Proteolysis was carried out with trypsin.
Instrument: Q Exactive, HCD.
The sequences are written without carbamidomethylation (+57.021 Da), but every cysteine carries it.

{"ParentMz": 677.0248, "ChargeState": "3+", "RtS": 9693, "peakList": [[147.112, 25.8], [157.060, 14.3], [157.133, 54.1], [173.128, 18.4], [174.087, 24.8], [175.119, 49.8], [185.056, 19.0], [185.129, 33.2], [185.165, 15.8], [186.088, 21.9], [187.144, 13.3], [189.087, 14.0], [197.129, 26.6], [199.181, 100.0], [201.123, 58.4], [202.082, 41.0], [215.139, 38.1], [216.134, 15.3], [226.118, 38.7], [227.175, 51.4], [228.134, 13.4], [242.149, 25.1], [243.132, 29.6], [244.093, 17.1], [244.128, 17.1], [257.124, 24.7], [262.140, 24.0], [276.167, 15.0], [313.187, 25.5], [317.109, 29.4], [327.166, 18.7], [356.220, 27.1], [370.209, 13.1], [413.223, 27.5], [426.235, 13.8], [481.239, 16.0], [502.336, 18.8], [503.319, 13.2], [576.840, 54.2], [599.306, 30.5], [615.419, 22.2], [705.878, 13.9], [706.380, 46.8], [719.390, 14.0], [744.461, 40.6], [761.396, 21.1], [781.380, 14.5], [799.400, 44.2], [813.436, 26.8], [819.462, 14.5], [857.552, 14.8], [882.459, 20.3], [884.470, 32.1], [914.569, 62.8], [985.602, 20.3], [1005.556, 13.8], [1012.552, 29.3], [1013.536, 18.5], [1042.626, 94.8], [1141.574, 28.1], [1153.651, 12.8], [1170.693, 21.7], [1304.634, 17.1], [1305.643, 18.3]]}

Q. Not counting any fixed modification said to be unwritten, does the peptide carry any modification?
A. No.

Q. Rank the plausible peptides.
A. LLEIANAYEQATLWHTR
Match probability: 99%
Alternatives: none close

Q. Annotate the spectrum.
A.
a2 199.18
b2 227.18
y1 175.12
y7 884.47
y4 599.31
y9 1141.57
y3 413.22
b3 356.22
y6 813.44
ANA internal 257.12
y10 M+1 1305.64
y10 1304.63
y2 276.17
IANA internal 370.21